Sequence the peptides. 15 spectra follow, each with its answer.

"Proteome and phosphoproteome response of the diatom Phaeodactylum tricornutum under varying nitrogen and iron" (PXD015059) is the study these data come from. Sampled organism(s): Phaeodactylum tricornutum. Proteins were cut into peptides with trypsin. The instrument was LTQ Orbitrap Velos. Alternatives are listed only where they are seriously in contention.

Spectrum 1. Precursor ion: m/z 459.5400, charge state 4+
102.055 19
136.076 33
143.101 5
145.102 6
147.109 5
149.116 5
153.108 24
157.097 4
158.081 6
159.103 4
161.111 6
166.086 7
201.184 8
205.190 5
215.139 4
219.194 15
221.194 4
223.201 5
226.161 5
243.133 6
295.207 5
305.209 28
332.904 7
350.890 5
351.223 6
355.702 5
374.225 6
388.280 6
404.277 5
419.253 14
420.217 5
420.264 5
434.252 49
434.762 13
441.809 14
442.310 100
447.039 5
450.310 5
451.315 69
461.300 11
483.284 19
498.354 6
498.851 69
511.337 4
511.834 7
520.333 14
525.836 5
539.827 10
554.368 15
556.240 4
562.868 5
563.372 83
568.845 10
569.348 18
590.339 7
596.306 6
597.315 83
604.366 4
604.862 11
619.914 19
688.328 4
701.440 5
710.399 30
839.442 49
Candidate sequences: {"[+304.2054]-EYLEIK[+304.2054]K[+304.2054]": "99%"}
Peak identities:
ion	m/z
y2 2+	442.310
y4 2+	563.372
b2	597.315
y1	451.315
y3 2+	498.851
b4	839.442
b1	434.252
imm Y	136.076
b3	710.399
tag ion	305.209
imm E	102.055
y5 2+	619.914
y4-H2O 2+	554.368
y3 3+	332.904
int LE	243.133
y2 3+	295.207
y1 2+	226.161
y6 2+	701.440
int LE-CO	215.139

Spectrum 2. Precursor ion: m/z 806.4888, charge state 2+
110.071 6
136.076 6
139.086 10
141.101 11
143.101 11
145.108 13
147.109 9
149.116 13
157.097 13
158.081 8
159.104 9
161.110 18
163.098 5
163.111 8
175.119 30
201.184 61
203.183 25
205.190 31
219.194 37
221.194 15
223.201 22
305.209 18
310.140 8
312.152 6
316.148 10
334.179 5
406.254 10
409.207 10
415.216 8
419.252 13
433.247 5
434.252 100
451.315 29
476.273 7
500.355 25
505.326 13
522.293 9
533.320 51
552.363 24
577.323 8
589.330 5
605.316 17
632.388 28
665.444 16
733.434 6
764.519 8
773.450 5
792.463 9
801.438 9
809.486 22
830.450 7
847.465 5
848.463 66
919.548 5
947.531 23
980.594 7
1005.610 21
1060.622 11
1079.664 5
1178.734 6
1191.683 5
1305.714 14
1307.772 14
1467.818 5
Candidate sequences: {"[+304.2054]-EVVTDVITK[+304.2054]": "99%"}
Peak identities:
ion	m/z
b1	434.252
b5	848.463
b2	533.320
y1	451.315
b3	632.388
y2	552.363
b6	947.531
tag ion	305.209
y3	665.444
a2	505.326
b7	1060.622
int VTD	316.148
a1	406.254
y4	764.519
int VVTD	415.216
y6	980.594
b5-H2O	830.450
b4	733.434
y8	1178.734
y7	1079.664

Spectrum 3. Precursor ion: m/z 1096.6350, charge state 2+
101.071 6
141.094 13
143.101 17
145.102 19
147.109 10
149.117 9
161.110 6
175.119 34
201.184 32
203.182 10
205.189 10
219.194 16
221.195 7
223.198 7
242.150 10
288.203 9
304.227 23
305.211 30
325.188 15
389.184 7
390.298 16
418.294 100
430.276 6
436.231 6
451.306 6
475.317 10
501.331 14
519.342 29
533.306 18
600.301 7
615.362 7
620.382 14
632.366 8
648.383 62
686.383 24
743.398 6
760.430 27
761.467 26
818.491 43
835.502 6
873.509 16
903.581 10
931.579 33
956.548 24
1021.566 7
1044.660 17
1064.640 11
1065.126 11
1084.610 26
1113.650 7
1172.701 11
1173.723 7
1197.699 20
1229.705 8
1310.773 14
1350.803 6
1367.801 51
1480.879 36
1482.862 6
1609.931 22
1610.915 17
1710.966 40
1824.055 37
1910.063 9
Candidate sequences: {"[+304.2054]-LTELGLLQM[+15.9949]IQVGSTLR": "99%"}
Peak identities:
ion	m/z
b1	418.294
b3	648.383
y13-CH4SO	1367.801
b5	818.491
y16-CH4SO	1710.966
y14-CH4SO	1480.879
y1	175.119
b6	931.579
tag ion	305.211
b2	519.342
y7	760.430
y10-CH4SO	1084.610
b4	761.467
y9-CH4SO	956.548
y15-CH4SO	1609.931
y11-CH4SO	1197.699
y5	533.306
b7	1044.660
y8	873.509
a1	390.298
b2-H2O	501.331
y12-CH4SO	1310.773
a3	620.382
b8	1172.701
a6	903.581
int LQ	242.150
y2	288.203
y6	632.366
int LQM[+15.9949]	389.184
y7-NH3	743.398
imm Q	101.071

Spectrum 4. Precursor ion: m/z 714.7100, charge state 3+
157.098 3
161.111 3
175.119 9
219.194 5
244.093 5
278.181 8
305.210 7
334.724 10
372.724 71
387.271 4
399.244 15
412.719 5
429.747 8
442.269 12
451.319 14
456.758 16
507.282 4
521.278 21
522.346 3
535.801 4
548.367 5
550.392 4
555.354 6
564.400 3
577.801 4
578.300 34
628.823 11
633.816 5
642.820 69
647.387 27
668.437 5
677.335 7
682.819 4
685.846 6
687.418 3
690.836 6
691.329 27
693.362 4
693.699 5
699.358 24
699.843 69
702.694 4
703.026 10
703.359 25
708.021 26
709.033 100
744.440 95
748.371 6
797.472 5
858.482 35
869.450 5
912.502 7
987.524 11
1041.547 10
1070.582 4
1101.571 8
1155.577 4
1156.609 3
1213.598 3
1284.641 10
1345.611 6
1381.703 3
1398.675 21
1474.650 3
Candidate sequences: {"[+304.2054]-HILEDENENPPYLVR": "99%"}
Peak identities:
ion	m/z
parent-NH3 3+	709.033
y6	744.440
y6 2+	372.724
b8 2+	642.820
b9 2+	699.843
y7	858.482
b7 2+	578.300
b9-NH3 2+	691.329
y5	647.387
b9	1398.675
b6 2+	521.278
b5 2+	456.758
b4 2+	399.244
b1	442.269
y8	987.524
b8	1284.641
b3 2+	334.724
b6	1041.547
y1	175.119
y7 2+	429.747
b2 2+	278.181
y9	1101.571
b5	912.502
tag ion	305.210
b9-H2O 2+	690.836
b10 2+	748.371
b2	555.354
int EN	244.093
b3	668.437
b4	797.472
b8-H2O 2+	633.816
y3	387.271
y10-NH3	1213.598

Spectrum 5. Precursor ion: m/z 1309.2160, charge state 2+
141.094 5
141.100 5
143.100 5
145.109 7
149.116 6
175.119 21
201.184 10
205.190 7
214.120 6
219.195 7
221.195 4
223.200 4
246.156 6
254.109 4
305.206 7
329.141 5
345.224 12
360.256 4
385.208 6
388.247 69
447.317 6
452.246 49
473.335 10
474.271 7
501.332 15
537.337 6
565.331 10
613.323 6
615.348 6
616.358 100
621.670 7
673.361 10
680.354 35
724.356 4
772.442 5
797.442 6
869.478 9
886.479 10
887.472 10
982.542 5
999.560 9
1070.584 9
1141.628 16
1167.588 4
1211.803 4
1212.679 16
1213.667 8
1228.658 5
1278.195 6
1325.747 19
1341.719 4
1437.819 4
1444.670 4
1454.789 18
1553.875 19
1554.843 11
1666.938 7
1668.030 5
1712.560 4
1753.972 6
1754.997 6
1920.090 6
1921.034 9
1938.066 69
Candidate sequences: {"[+304.2054]-M[+15.9949]IDPSSLVELAAALNVAQEVAR": "99%"}
Peak identities:
ion	m/z
b3-CH4SO	616.358
y19	1938.066
b1	452.246
b3	680.354
y1	175.119
y13	1325.747
y15	1553.875
y14	1454.789
y12	1212.679
y11	1141.628
b2-CH4SO	501.332
y3	345.224
b6-CH4SO	887.472
b2	565.331
y6	673.361
y8	886.479
y19-NH3	1921.034
y10	1070.584
y9	999.560
y16	1666.938
y4	474.271
int PSSL	385.208
int NV	214.120
a2	537.337
y19-H2O	1920.090
y17	1753.972
y2	246.156
y7	772.442
y9-NH3	982.542

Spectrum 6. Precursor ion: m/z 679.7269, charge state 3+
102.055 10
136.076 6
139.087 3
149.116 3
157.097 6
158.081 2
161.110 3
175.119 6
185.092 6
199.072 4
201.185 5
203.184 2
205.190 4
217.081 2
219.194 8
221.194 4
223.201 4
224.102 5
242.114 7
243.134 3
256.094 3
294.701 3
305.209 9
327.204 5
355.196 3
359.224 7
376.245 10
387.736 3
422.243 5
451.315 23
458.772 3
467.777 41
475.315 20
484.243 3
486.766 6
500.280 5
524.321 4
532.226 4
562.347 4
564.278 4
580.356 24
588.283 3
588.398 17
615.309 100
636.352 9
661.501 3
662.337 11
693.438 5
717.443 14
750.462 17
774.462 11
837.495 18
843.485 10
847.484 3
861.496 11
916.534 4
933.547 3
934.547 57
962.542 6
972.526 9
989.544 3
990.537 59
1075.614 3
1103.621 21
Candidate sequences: {"[+304.2054]-AVLEGSELPSGIEK[+304.2054]": "99%"}
Peak identities:
ion	m/z
b7	990.537
y6	934.547
y6 2+	467.777
y2	580.356
y1	451.315
b8	1103.621
b2	475.315
y5	837.495
y4	750.462
b3	588.398
b4	717.443
b5	774.462
b6	861.496
imm E	102.055
b6-H2O	843.485
b1	376.245
b7-H2O	972.526
tag ion	305.209
int PSG	242.114
a7	962.542
int PS	185.092
int PS-CO	157.097
y3	693.438
int PSG-H2O	224.102
y7 2+	524.321
y2-H2O	562.347
y6-H2O	916.534
int SE-H2O	199.072
int LPSG	355.196
y6-H2O 2+	458.772
int LE	243.134
int SE	217.081

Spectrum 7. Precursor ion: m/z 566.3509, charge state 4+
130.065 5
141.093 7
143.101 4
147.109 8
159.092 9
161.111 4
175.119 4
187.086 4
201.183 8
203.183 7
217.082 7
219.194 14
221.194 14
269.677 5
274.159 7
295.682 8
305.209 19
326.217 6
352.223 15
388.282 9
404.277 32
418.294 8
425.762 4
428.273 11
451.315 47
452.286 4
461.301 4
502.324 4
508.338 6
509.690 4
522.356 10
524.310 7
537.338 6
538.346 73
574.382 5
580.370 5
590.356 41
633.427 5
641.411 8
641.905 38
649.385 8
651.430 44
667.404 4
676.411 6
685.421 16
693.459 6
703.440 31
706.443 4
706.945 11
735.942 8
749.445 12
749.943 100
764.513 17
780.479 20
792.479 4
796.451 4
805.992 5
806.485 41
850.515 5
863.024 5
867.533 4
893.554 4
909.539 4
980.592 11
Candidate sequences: {"[+304.2054]-VWLFK[+304.2054]SEILSK[+304.2054]": "99%"}
Peak identities:
ion	m/z
b7 2+	749.943
y2	538.346
y1	451.315
y3	651.430
b2	590.356
b8 2+	806.485
b5 2+	641.905
b1	404.277
b3	703.440
y8 2+	780.479
tag ion	305.209
y4	764.513
b6 2+	685.421
y7 2+	706.945
y6	980.592
imm W	159.092
int SE	217.082
b6-H2O 2+	676.411
y3 2+	326.217
int LFK[+304.2054]	693.459
y2 2+	269.677
int FK[+304.2054]	580.370
b4	850.515
b9 2+	863.024
int FK[+304.2054]S	667.404
y5	893.554

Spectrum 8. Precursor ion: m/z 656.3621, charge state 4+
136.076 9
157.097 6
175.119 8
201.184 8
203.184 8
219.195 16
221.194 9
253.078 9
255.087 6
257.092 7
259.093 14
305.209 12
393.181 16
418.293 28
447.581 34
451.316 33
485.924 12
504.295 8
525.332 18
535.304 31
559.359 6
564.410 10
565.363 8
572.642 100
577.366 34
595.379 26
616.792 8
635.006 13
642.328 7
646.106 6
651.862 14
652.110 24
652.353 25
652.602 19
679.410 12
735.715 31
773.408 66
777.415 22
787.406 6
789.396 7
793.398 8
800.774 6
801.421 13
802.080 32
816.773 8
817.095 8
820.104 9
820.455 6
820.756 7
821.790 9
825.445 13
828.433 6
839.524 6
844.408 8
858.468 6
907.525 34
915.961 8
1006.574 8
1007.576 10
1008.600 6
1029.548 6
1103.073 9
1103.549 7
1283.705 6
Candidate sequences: {"[+304.2054]-IFNLDLFDRDGNK[+304.2054]YGAR": "99%"}
Peak identities:
ion	m/z
y12 3+	572.642
b5	907.525
y9 3+	447.581
y7 2+	535.304
y16 3+	735.715
b1	418.293
parent-NH3 4+	652.110
b10 2+	777.415
parent-H2O 4+	651.862
b3	679.410
y10 3+	485.924
y16 2+	1103.073
imm Y	136.076
y13 2+	915.961
b2	565.363
y11-NH3 2+	793.398
b16 3+	816.773
y1	175.119
y15 2+	1029.548
y12 2+	858.468

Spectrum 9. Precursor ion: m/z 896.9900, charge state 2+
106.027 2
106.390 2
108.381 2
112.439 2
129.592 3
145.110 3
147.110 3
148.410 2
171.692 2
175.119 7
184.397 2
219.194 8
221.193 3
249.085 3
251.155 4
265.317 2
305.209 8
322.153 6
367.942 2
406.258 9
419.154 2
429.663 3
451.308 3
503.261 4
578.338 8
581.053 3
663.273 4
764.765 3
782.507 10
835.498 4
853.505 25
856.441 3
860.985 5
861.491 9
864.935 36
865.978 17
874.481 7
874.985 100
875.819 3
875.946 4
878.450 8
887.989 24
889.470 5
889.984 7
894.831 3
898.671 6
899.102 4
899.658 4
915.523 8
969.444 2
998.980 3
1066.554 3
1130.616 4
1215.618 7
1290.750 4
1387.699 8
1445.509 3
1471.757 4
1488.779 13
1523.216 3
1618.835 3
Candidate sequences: {"[+304.2054]-TTAGQDVLTVAAGER": "90%"}
Peak identities:
ion	m/z
parent-H2O 2+	887.989
b1	406.258
y14	1387.699
b6	878.450
y9	915.523
b3	578.338
tag ion	305.209
y1	175.119
y12	1215.618
y5	503.261
b14	1618.835

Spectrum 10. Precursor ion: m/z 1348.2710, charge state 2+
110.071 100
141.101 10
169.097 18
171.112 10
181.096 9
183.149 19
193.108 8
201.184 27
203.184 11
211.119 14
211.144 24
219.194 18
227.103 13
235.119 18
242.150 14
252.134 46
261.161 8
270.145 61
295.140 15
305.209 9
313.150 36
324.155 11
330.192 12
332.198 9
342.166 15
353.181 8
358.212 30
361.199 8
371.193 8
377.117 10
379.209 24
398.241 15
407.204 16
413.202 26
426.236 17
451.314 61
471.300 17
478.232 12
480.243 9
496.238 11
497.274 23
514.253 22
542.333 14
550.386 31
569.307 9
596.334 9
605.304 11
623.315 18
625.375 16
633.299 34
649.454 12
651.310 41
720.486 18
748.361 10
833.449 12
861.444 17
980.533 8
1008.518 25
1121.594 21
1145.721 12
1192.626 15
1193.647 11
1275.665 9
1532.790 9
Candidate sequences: {"[+42.0106]-TTPATHPIFLATVSAPTNIAVVK[+304.2054]": "99%"}
Peak identities:
ion	m/z
imm H	110.071
y1	451.314
int TPA	270.145
int TPA-H2O	252.134
b6	651.310
int PTN	313.150
b6-H2O	633.299
y2	550.386
int PIF	358.212
b4	413.202
b9	1008.518
int PI	211.144
int PTNIA	497.274
b5	514.253
b10	1121.594
int PI-CO	183.149
y4	720.486
int HP	235.119
a6	623.315
int PA	169.097
int PTNI	426.236
b8	861.444
int PATH	407.204
int NIAV	398.241
int PTN-H2O	295.140
b3	342.166
b11	1192.626
int PIFLA	542.333
b2-H2O	227.103
y3	649.454
y8	1145.721
a8	833.449
b5-H2O	496.238
b3-H2O	324.155
int AV	171.112
b7	748.361
int PA-CO	141.101
b15-H2O	1532.790
int FLA	332.198
b12-H2O	1275.665
int TPAT	371.193
int IF	261.161

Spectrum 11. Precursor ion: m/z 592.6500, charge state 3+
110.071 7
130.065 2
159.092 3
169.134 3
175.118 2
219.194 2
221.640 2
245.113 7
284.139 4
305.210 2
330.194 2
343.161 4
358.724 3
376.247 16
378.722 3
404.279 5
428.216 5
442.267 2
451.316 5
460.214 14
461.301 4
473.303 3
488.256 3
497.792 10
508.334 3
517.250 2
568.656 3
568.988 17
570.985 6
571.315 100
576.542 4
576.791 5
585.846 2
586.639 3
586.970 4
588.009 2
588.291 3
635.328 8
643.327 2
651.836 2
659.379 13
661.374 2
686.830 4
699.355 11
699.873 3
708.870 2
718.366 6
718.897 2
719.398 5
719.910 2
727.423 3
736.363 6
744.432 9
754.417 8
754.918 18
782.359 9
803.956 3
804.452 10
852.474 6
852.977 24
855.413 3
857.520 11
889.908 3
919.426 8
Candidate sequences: {"[+304.2054]-VGPWLHM[+15.9949]FQNAR": "99%"}
Peak identities:
ion	m/z
b7 2+	571.315
y7 2+	460.214
b5	857.520
b6 2+	497.792
y6	782.359
b4	744.432
y5	635.328
y7	919.426
imm H	110.071
y6-CH4SO	718.366
y7-CH4SO 2+	428.216
b1	404.279
b2	461.301
int PW	284.139
parent-NH3 3+	586.970
y11 2+	686.830
imm W	159.092
parent-H2O 3+	586.639
b9-H2O 2+	699.873
y4	488.256
y1	175.118
tag ion	305.210
b9 2+	708.870

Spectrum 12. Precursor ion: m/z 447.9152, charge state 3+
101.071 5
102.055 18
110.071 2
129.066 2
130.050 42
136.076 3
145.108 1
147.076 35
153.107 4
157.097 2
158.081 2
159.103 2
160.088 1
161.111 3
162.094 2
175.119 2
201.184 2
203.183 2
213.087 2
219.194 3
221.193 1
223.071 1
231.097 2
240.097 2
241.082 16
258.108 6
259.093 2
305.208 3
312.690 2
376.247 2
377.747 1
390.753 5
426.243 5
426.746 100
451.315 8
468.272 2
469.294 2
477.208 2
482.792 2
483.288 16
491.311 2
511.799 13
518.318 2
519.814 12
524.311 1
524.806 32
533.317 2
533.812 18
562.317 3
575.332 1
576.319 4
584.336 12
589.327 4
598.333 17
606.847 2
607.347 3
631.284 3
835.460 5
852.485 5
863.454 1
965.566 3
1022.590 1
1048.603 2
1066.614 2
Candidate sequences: {"[+304.2054]-YRLDITEQ": "99%"}
Peak identities:
ion	m/z
b4 2+	426.746
y1-NH3	130.050
y1	147.076
b6-H2O 2+	524.806
b6 2+	533.812
imm E	102.055
b7 2+	598.333
b5 2+	483.288
y2-H2O	258.108
b4	852.485
imm Q	101.071
b4-NH3	835.460
b7-H2O 2+	589.327
b5	965.566
imm Y	136.076
b2-NH3	607.347
b2 2+	312.690
b6-H2O	1048.603
y1-H2O	129.066
int TE-H2O	213.087
int TE	231.097
y2-NH3	259.093
b6	1066.614
b1	468.272

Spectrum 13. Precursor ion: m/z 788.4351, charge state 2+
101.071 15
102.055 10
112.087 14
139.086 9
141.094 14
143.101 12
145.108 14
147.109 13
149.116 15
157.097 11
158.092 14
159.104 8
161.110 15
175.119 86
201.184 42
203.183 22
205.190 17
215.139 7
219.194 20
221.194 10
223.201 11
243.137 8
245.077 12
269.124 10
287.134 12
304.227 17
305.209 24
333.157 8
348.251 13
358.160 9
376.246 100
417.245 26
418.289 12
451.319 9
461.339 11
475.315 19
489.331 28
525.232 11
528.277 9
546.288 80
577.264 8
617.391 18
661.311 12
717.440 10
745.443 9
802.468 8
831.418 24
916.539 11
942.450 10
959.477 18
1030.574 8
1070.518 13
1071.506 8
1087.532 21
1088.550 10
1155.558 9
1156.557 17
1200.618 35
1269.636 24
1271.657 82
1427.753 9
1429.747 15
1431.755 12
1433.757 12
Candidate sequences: {"[+304.2054]-ALQQGLDELER": "99%"}
Peak identities:
ion	m/z
b1	376.246
y1	175.119
y4	546.288
y10	1200.618
b2	489.331
y3	417.245
y7	831.418
tag ion	305.209
y9	1087.532
b3	617.391
y8	959.477
imm Q	101.071
imm R-NH3	112.087
y1-NH3	158.092
y9-NH3	1070.518
a1	348.251
y5	661.311
y2-NH3	287.134
int DE	245.077
a2	461.339
imm E	102.055
y8-NH3	942.450
y4-H2O	528.277
b4	745.443
int LDE	358.160
b7	1030.574
b5	802.468

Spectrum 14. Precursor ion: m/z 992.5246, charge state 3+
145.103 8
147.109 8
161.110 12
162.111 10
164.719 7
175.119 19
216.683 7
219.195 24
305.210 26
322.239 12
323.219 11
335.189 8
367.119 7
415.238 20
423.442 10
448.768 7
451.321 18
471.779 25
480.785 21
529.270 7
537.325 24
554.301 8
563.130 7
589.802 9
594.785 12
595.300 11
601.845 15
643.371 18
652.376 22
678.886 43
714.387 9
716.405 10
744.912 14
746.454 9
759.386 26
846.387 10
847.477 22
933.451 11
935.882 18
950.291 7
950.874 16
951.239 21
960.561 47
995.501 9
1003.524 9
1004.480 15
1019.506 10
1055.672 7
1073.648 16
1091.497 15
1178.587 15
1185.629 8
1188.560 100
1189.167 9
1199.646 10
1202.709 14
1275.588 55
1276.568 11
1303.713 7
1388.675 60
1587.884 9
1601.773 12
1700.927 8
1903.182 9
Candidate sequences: {"[+304.2054]-SGPVTTIIETAGGVLSPSASSPNNTSAR": "90%"}
Peak identities:
ion	m/z
y12	1188.560
y14	1388.675
y13	1275.588
b7	960.561
y7	759.386
tag ion	305.210
b6	847.477
y1	175.119
b8	1073.648
y11	1091.497
y10	1004.480
b9	1202.709
y12 2+	594.785
y17	1601.773
y9	933.451
b14	1587.884

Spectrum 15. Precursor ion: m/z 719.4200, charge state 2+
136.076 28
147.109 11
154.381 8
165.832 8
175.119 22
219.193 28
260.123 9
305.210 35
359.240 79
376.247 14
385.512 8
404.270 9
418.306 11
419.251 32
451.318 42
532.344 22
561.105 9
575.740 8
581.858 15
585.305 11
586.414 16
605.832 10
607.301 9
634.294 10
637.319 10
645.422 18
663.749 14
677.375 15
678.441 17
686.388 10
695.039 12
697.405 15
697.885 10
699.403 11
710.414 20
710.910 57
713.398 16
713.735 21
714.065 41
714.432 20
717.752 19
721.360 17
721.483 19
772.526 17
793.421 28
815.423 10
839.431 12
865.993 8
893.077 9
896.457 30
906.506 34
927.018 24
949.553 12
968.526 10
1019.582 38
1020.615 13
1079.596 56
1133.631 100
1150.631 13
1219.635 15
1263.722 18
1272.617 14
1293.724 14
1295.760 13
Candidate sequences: {"[+304.2054]-NLLTAFDALR": "98%"}
Peak identities:
ion	m/z
b8-NH3	1133.631
y3	359.240
parent-NH3 2+	710.910
b7	1079.596
y9	1019.582
tag ion	305.210
y8	906.506
b1	419.251
y7	793.421
b2	532.344
y1	175.119
parent-H2O 2+	710.414
b9	1263.722
b3	645.422
b8	1150.631